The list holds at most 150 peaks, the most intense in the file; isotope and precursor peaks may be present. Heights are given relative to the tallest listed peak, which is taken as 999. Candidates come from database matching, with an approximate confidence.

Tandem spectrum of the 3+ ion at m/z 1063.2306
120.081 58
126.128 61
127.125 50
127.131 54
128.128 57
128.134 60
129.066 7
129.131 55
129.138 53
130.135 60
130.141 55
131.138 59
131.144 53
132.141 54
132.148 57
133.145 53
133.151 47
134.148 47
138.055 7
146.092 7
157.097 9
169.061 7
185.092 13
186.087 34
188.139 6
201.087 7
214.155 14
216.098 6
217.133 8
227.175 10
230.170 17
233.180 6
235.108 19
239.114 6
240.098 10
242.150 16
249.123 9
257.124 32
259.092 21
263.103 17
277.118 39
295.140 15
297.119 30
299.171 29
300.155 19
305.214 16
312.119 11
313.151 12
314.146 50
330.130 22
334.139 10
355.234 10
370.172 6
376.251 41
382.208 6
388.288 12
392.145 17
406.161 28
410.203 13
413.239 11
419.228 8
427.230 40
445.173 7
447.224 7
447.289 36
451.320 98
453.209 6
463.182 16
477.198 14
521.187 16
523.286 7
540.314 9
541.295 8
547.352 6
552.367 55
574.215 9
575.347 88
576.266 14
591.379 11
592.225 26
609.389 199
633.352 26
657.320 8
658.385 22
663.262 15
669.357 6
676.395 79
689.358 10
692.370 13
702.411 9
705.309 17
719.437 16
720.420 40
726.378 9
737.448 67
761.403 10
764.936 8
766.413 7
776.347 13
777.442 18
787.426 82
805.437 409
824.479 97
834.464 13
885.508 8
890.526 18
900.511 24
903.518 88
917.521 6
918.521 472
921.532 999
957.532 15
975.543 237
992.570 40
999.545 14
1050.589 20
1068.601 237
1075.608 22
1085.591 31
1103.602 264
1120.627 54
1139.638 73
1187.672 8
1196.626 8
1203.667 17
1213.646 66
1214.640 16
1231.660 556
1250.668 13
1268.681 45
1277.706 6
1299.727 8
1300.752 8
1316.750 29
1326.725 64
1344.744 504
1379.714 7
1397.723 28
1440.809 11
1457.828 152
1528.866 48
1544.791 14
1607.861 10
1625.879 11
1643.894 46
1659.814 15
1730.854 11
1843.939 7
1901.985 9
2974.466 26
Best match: [+304.2071]-AAQTELGQQILADFEEAFPSQGTK[+304.2071] [99%]
Modifications: a TMTpro tag on the N-terminus and a TMTpro tag on K24 | Chemical formula: C129[13C]14H225N31[15N]4O46 | Calculated mass: 3186.6694 Da | Precursor mass error: +0.2 ppm | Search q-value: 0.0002 | Neutral mass: 3186.670 Da | Order taken from the database: none
Labelled peaks: y1 (451.320); y2 (552.367); y3 (609.389); y4 (737.448); y5 (824.479); y6 (921.532); y7 (1068.601); y8 (1139.638); y9 (1268.681); y10 (1397.723); y11 (1544.791); y12 (1659.814); y13 (1730.854); y14 (1843.939); b1 (376.251); b2 (447.289); b3 (575.347); b4 (676.395); b5 (805.437); b6 (918.521); b7 (975.543); b8 (1103.602); b9 (1231.660); b10 (1344.744); b11 (1457.828); b12 (1528.866); b13 (1643.894); y3-H2O (591.379); y4-H2O (719.437); y4-NH3 (720.420); y6-H2O (903.518); y7-H2O (1050.589); y9-H2O (1250.668); y10-H2O (1379.714); b4-H2O (658.385); b5-H2O (787.426); b6-H2O (900.511); b7-H2O (957.532); b8-H2O (1085.591); b9-H2O (1213.646); b10-H2O (1326.725); b11-NH3 (1440.809); b13-H2O (1625.879); b15-H2O (1901.985); a3 (547.352); a5 (777.442); a6 (890.526); a8 (1075.608); a9 (1203.667); a10 (1316.750); internal PS-CO (157.097); internal PS (185.092); internal GQ (186.087); internal EA (201.087); internal QI-CO (214.155); internal SQ (216.098); internal IL (227.175); internal DF-CO (235.108); internal QI (242.150); internal FE-CO (249.123); internal QQ (257.124); internal EE (259.092); internal DF (263.103); internal FE (277.118); internal PSQ-H2O (295.140); internal LGQ (299.171); internal ELG (300.155); internal EEA-H2O (312.119); internal PSQ (313.151); internal GQQ (314.146); internal EEA (330.130); internal ADF (334.139); internal QIL (355.234); internal PSQG (370.172); internal DFE (392.145); internal FEE (406.161); internal ILAD (413.239); internal LGQQ (427.230); internal LADF (447.224); internal ADFE (463.182); internal FEEA (477.198); internal DFEE (521.187); immonium F (120.081); cleaved tag (305.214); reporter ion (126.128); reporter ion (127.125); reporter ion (127.131); reporter ion (128.128); reporter ion (128.134); reporter ion (129.131); reporter ion (129.138); reporter ion (130.135); reporter ion (130.141); reporter ion (131.138); reporter ion (131.144); reporter ion (132.141); reporter ion (132.148); reporter ion (133.145); reporter ion (133.151); reporter ion (134.148); b9-H2O iso1 (1214.640)

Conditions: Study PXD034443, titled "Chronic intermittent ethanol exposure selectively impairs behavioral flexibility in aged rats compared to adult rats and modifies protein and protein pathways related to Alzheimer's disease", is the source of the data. Sampled organism(s): Rattus norvegicus. The sample: material: hippocampus; time: young adult (8 weeks old at start); tmt mix: ethanol gavage and water gavage rats; fraction: 23. Proteins were subjected to digestion with trypsin. The data come from Q Exactive HF.